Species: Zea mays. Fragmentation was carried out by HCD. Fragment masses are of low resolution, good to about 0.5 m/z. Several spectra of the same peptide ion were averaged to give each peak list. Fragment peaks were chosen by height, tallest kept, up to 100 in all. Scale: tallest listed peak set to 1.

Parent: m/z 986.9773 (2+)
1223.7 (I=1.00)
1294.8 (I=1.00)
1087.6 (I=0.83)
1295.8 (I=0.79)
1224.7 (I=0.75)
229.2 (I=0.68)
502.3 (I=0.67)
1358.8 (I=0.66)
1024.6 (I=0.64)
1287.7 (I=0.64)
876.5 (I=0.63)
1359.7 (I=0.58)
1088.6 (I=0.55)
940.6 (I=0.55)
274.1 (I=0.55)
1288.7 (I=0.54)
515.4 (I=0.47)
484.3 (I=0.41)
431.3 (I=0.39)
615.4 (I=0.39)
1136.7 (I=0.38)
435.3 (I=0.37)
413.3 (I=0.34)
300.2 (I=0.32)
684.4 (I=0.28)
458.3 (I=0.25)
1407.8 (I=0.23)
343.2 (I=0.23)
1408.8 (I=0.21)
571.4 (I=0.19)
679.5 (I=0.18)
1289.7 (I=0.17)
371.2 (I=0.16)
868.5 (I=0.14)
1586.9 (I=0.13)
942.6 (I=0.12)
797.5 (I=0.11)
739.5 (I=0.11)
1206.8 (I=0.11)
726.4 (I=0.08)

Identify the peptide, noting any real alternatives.
1. ASDLDIASIFGM(+15.99)GFPPYR, probability 0.99

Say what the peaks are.
1294.8 [b13], 1087.6 [y9], 1295.8 [b13 isotope], 502.3 [b5], 1358.8 [y12], 1287.7 [y11], 1359.7 [y12 isotope], 1088.6 [y9 isotope], 940.6 [y8], 274.1 [b3], 1288.7 [y11 isotope], 515.4 [y4-NH3], 484.3 [b5-H2O], 615.4 [b6], 435.3 [y3], 679.5 [y5], 868.5 [b9-H2O], 1586.9 [y14], 942.6 [y17-H2O++]

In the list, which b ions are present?
b3, b5, b6 and b13.

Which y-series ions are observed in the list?
y3, y5, y8, y9, y11, y12 and y14.